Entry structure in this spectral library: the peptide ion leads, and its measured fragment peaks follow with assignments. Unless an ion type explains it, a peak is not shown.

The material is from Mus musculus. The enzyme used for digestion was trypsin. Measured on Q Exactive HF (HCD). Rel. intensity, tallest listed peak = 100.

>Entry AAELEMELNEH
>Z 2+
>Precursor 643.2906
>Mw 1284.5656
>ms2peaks
1014.461:30% y8
901.374:49% y7
883.358:20% y7-H2O
772.331:58% y6
641.290:34% y5
512.246:39% y4
399.162:35% y3
272.124:82% b3
267.109:19% y2-H2O
156.077:48% y1
143.082:100% b2
115.087:52% a2
110.072:57% H immonium
104.053:22% M immonium
102.055:67% E immonium
Chance of being right: 99%

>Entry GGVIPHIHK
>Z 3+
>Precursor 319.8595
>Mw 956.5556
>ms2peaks
631.368:70% y5
534.316:22% y4
516.302:7% y4-H2O
485.261:12% internal-PHIH
397.256:16% y3
388.207:2% internal-HIH
379.246:7% y3-H2O
372.730:27% y6++
348.203:14% internal-IPH
316.188:100% y5++
284.173:22% y2
267.661:21% y4++
266.161:15% y2-H2O
251.150:14% internal-HI
235.119:35% internal-PH
223.155:4% internal-HI-CO
214.119:8% b3
213.160:9% internal-VI
211.144:6% internal-IP
207.125:3% internal-PH-CO
186.123:2% a3
185.165:50% internal-VI-CO
183.149:5% internal-IP-CO
157.097:14% internal-GV
147.113:20% y1
130.086:14% y1-NH3
129.102:94% y1-H2O
115.051:34% b2
110.072:15% H immonium
101.108:2% K immonium
Chance of being right: 99%

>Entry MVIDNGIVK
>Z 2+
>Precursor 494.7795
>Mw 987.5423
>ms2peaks
857.512:14% y8
758.442:64% y7
645.358:21% y6
530.332:12% y5
416.290:3% y4
400.182:15% internal-IDNG
287.099:3% internal-DNG
285.156:5% internal-NGI
246.181:9% y2
231.116:24% b2
203.121:100% a2
147.113:50% y1
130.086:23% y1-NH3
129.102:47% y1-H2O
104.053:32% M immonium
Chance of being right: 99%